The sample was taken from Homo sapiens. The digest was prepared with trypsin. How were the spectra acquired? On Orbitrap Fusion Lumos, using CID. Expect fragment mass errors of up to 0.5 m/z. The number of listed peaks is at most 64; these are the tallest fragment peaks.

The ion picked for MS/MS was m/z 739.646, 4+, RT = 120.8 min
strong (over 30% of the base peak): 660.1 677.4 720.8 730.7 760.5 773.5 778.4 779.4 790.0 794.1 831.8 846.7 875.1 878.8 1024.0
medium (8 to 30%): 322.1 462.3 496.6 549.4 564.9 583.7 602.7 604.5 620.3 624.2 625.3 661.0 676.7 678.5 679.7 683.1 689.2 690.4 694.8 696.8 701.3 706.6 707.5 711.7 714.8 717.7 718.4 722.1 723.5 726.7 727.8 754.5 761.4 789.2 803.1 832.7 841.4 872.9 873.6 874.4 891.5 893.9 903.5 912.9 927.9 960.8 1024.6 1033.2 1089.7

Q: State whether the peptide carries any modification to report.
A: Reportable modification: yes; a TMT 6/10/11-plex tag on the N-terminus and carbamidomethylation on C11.

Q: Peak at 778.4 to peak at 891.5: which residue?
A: A residue mass of 113.1, that of leucine or isoleucine (L/I), matches the observed gap of 113.1.

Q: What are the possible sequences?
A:
1) [+229.1629]-NLVQHGITNLC[+57.0215]VIGGDGSLTGANIFR (prob. 99%)

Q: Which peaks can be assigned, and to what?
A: y_2 322.1; y_4 549.4; y_5 620.3; y_6 677.4; y_6+i 678.5; y_7 778.4; y_7+i 779.4; b_12^2 790.0; b_13^2 846.7; b_14^2 875.1; y_8 891.5; b_15^2 903.5; b_18^2 1033.2; b_19^2 1089.7